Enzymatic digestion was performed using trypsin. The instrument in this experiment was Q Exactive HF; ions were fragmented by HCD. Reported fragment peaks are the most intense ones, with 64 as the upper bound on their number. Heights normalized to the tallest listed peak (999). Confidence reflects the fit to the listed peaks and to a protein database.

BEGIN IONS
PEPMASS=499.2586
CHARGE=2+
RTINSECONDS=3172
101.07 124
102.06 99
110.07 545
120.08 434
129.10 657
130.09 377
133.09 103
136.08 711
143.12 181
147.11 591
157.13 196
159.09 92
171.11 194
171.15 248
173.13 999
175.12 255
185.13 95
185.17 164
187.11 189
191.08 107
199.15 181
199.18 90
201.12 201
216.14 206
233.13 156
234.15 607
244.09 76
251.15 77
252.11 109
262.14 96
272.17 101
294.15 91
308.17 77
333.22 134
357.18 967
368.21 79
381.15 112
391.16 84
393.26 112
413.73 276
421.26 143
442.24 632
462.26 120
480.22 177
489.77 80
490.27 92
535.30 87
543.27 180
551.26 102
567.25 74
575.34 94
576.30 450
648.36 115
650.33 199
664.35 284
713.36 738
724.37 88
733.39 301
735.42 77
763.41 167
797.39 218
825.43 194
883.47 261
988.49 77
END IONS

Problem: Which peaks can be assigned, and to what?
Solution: y1 at 147.11, y2 at 294.15, y5 at 650.33, y6 at 797.39, b2 at 201.12, y1-18 at 129.10, y1-17 at 130.09, y6-64 at 733.39, a2 at 173.13, int(FEN) at 391.16, imm(E) at 102.06, imm(F) at 120.08

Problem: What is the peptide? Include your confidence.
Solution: SIFENLM[Oxidation]K
Confidence in the match: 98%

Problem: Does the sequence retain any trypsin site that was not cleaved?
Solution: Missed sites: 0.

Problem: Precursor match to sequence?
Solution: The calculated m/z comes out at 499.2548, for an error of +7.6 ppm.

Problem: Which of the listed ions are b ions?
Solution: b2.